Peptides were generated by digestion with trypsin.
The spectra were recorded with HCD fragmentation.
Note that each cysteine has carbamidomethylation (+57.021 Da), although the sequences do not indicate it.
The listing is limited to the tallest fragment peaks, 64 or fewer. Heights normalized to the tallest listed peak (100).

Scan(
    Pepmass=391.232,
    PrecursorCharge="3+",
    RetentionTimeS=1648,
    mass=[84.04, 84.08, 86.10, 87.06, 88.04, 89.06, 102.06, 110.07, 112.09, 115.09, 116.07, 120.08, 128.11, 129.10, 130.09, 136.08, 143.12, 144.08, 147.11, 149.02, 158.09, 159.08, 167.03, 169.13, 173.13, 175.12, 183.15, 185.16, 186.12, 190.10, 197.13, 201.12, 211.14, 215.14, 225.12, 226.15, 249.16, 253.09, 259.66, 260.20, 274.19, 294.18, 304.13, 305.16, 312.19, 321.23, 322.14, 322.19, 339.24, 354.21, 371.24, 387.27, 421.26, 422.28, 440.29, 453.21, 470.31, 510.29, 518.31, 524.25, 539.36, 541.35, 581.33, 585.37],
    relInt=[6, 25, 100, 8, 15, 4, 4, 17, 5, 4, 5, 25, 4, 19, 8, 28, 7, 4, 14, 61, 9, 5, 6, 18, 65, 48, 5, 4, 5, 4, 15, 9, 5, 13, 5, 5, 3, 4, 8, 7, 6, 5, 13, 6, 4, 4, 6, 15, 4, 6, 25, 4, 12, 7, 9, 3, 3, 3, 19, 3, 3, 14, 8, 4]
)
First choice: KPLTVDPVFR
Confidence in the match: secure, 99%
PTMs: none; Chemical formula: C55H90N14O14; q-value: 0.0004; Order not fixed by the main ion series: K1-P2
Annotation:
  175.12 y1
  322.19 y2
  421.26 y3
  518.31 y4
  259.66 y4 2+
  226.15 b2
  339.24 b3
  440.29 b4
  539.36 b5
  158.09 y1-NH3
  305.16 y2-NH3
  321.23 b3-H2O
  422.28 b4-H2O
  294.18 int(PLT-H2O)
  312.19 int(PLT)
  84.08 immonium K-NH3
  86.10 immonium L/I
  88.04 immonium D
  112.09 immonium R-NH3
  120.08 immonium F